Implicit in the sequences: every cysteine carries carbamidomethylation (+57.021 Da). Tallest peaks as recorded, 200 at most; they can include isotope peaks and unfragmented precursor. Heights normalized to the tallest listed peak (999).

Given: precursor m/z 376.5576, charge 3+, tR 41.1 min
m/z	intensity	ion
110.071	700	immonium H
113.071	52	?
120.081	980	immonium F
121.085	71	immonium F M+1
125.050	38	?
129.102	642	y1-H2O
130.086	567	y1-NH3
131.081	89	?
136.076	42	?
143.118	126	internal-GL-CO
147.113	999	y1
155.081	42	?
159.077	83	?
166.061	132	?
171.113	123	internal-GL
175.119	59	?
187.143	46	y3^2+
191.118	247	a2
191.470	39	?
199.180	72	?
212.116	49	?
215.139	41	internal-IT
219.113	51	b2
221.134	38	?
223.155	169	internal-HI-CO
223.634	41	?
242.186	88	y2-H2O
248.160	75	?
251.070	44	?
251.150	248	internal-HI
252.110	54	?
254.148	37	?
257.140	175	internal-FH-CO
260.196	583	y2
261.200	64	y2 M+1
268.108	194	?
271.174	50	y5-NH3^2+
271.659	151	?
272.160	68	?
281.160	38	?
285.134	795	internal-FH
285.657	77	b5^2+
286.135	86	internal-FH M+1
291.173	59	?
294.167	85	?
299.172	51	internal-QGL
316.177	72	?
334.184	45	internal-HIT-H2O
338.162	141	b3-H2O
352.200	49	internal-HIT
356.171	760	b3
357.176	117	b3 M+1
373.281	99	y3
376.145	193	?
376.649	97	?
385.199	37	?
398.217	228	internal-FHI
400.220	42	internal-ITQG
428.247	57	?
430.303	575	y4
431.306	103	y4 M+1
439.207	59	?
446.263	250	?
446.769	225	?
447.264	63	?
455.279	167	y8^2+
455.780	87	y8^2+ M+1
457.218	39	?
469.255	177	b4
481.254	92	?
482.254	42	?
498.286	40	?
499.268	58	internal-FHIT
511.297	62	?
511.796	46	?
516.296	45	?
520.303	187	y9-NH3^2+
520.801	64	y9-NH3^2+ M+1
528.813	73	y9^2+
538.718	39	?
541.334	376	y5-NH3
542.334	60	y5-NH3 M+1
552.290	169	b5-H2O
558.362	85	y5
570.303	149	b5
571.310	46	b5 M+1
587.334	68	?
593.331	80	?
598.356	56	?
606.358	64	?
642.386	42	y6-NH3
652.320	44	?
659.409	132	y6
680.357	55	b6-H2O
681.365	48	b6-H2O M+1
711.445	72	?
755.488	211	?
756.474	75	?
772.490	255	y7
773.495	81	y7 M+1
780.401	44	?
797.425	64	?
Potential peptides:
  AFHITQGLLK	near certain, 99%
PTMs: none; Chemical formula: C53H86N14O13; Protein's organism: Mus musculus; Measured neutral mass: 1126.651 Da; Order not shown by the fragments: none

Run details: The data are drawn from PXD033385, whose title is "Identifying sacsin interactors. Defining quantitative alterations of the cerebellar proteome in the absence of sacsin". The study's record names Homo sapiens and Mus musculus. Sample conditions: strain: C57BL/6; material: cerebellum; genotype: wild type; extract: whole tissue lysate (8 M urea); method: Orbitrap Exploris 480. Proteins were digested with trypsin. Precursors were fragmented using HCD.